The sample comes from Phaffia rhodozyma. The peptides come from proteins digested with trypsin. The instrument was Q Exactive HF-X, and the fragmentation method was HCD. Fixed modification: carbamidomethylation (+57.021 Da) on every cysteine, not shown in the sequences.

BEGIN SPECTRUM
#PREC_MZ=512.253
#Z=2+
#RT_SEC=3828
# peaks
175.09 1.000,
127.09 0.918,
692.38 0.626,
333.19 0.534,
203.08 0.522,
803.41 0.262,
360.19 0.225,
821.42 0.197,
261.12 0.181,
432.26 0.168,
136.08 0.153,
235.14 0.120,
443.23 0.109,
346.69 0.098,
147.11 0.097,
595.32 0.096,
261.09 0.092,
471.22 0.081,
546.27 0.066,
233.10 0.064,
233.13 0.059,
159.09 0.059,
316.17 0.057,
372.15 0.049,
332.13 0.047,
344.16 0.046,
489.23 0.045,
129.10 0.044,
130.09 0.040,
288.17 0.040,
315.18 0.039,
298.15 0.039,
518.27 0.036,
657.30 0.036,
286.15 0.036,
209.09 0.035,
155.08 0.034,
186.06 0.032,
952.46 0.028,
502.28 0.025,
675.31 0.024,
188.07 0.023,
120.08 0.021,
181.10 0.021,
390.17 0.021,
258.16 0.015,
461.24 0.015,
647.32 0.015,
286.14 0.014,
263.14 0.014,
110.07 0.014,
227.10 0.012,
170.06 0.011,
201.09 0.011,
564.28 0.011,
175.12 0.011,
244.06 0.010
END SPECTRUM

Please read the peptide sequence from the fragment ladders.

At charge 2+, a precursor m/z of 512.253 gives a neutral mass of 1022.491 Da.

y series, reading in from the C-terminus, initial value water plus a proton (19.018):
y1 147.11: +128.09 = K
y2 333.19: +186.08 = W
y3 432.26: +99.07 = V
y4 595.32: +163.06 = Y
y5 692.38: +97.06 = P
y6 821.42: +129.04 = E
y7 952.46: +131.04 = M
Difference between MH+ and the last y ion: 71.04 = A

From a start of one proton (1.007), the b ions read from the N-terminal end:
b2 203.08: +202.07 = a gap that fits A + M, or D + S (order open)
b3 332.13: +129.05 = E

Matched to AMEPYVWK, 1022.490 Da calc.

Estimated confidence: 0.99
Fragment annotation: 147.11 is y1 | 333.19 is y2 | 432.26 is y3 | 595.32 is y4 | 692.38 is y5 | 346.69 is y5++ | 821.42 is y6 | 952.46 is y7 | 203.08 is b2 | 332.13 is b3 | 129.10 is y1-H2O | 130.09 is y1-NH3 | 315.18 is y2-H2O | 316.17 is y2-NH3 | 803.41 is y6-H2O | 175.09 is a2 | 209.09 is int. EP-H2O | 227.10 is int. EP | 233.10 is int. ME-CO | 233.13 is int. PY-CO | 235.14 is int. YV-CO | 258.16 is int. VW-CO | 261.09 is int. ME | 261.12 is int. PY | 263.14 is int. YV | 286.15 is int. VW | 360.19 is int. PYV | 372.15 is int. EPY-H2O | 390.17 is int. EPY | 489.23 is int. EPYV | 546.27 is int. PYVW | 136.08 is imm(Y) | 159.09 is imm(W)